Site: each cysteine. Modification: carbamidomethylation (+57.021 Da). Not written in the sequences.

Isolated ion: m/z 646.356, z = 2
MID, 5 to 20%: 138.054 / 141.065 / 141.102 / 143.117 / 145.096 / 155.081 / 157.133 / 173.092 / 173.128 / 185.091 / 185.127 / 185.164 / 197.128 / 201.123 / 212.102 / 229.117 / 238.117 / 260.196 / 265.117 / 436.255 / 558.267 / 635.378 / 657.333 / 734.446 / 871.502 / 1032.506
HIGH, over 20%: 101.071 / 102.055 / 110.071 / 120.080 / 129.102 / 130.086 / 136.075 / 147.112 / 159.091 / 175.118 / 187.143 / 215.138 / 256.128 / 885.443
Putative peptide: ATTFHVVEFIK (confidence 99%)
Modifications: none; Matched intensity: 59%; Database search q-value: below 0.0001; Protein match: Uncharacterized protein (PHATRDRAFT_48315, B7G6Q2); Species: Phaeodactylum tricornutum; Stretches of unproven order: A1-T2, T3-F4, V7-E8
Peak assignments: immonium E = 102.055 | immonium H = 110.071 | immonium F = 120.080 | y1-H2O = 129.102 | y1-NH3 = 130.086 | a2 = 145.096 | y1 = 147.112 | b2-H2O = 155.081 | b2 = 173.092 | internal VE-CO = 201.123 | internal VE = 229.117 | b3-H2O = 256.128 | y2 = 260.196 | y7++ = 436.255 | b5 = 558.267 | y5 = 635.378 | b6 = 657.333 | y6 = 734.446 | y7 = 871.502 | b8 = 885.443 | b9 = 1032.506

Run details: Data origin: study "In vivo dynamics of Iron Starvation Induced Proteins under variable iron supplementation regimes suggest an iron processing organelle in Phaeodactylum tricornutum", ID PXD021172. The sample under study is from Phaeodactylum tricornutum. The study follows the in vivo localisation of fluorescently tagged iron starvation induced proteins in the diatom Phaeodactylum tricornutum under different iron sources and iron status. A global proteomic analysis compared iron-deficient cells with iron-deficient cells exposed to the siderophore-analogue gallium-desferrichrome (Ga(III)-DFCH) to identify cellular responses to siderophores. Experimental condition: material: cells. Digestion: trypsin. The instrument used was Q Exactive Plus.